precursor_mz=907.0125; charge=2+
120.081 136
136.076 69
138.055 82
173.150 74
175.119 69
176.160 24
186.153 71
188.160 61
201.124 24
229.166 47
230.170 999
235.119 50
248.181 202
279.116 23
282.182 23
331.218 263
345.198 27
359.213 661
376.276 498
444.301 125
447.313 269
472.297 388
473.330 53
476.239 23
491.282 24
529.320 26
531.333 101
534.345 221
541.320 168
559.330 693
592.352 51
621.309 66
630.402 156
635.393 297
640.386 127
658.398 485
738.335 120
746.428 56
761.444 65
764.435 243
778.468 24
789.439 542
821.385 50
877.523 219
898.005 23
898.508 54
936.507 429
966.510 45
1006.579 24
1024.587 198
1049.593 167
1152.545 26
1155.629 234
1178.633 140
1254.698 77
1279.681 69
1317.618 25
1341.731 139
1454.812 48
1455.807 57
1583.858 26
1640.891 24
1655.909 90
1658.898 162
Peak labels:
376.276 → y1 +K(+229.16)
447.313 → y2 +A
534.345 → y3 +S
635.393 → y4 +T
764.435 → y5 +E
877.523 → y6 +I
1024.587 → y7 +F
1155.629 → y8 +M
1254.698 → y9 +V
1341.731 → y10 +S
1454.812 → y11 +L
359.213 → b1 +(+229.16)-E
472.297 → b2 +L
559.330 → b3 +S
658.398 → b4 +V
789.439 → b5 +M
936.507 → b6 +F
1049.593 → b7 +I
1178.633 → b8 +E
1279.681 → b9 +T
746.428 → y5-H2O
1006.579 → y7-H2O
541.320 → b3-H2O
640.386 → b4-H2O
331.218 → a1
444.301 → a2
531.333 → a3
630.402 → a4
761.444 → a5
898.005 → p-H2O(2+)
898.508 → p-NH3(2+)
201.124 → LS internal
279.116 → MF internal
120.081 → imm. F
230.170 → whole tag
1455.807 → y11 iso1
ID: (+229.16)-ELSVMFIETSAK(+229.16)
Match confidence: 0.99
Modified residues: a TMT 6/10/11-plex tag on the N-terminus and a TMT 6/10/11-plex tag on K12
Precursor error: -0.2 ppm
Backbone bonds with an ion: 11 of 11
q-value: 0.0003
From protein: Ras-related protein Rab-6B (RAB6B, Q9NRW1)
Neutral mass: 1812.010 Da

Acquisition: The biological material was derived from Homo sapiens. The sample: material: lung tissue; clinical group: never-smoker lung adenocarcinoma without EGFR or ALK alteration; extract: tryptic peptides, high-pH reversed-phase fraction, global proteome; fraction: 6. Proteolysis: trypsin. Instrument and fragmentation method: Q Exactive, HCD.